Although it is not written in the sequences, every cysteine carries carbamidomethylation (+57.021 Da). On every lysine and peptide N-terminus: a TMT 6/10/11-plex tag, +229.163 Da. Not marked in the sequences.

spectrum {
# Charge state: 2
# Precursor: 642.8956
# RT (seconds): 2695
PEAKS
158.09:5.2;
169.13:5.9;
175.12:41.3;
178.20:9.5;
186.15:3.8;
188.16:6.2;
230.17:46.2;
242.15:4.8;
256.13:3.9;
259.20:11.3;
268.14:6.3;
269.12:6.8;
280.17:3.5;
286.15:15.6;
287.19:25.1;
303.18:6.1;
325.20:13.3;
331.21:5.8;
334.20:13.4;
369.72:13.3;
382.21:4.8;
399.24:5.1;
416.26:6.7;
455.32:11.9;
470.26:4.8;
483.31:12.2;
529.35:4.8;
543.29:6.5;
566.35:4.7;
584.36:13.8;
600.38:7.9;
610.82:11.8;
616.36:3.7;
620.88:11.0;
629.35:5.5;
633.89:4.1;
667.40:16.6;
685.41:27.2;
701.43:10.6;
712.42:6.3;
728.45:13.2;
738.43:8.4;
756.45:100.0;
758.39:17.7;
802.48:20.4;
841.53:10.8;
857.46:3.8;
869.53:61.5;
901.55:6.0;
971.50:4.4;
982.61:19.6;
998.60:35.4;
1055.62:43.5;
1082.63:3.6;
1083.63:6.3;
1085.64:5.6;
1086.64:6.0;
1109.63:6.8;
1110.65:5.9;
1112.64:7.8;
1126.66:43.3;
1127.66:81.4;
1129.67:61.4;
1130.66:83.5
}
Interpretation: GPVTTAIIQR (prob. 0.99)
Elemental formula: C54[13C]4H102N15[15N]O16
Error: +0.2 ppm
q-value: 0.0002
From protein: Translation initiation factor IF-2, mitochondrial (Mtif2, Q91YJ5)
Position in protein: 369-378
Species: Mus musculus
Measured neutral mass: 1283.777 Da
Ions assigned:
  158.09 y1-NH3
  175.12 y1
  230.17 tag ion
  242.15 IQ internal
  259.20 a1
  286.15 y2-NH3
  287.19 b1
  303.18 y2
  399.24 y3-NH3
  416.26 y3
  455.32 a3
  470.26 PVTTA internal
  483.31 b3
  529.35 y4
  566.35 b4-H2O
  584.36 b4
  600.38 y5
  633.89 precursor-H2O^2+
  667.40 b5-H2O
  685.41 b5
  701.43 y6
  728.45 a6
  738.43 b6-H2O
  756.45 b6
  802.48 y7
  841.53 a7
  869.53 b7
  901.55 y8
  982.61 b8
  998.60 y9

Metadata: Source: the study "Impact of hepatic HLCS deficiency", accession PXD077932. Derived from Mus musculus. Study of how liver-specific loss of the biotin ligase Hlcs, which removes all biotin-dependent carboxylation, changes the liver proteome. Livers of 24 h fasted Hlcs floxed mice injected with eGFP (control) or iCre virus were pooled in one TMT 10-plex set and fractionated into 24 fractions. The sample: run type: fraction series; material: liver; genotype: Hlcs floxed; time: 24 h fasted; tmt mix: eGFP-injected control and iCre-injected Hlcs liver knockout; fraction: 4. Digestion enzyme: trypsin. For these measurements the instrument was Orbitrap Fusion Lumos and fragmentation was done by HCD.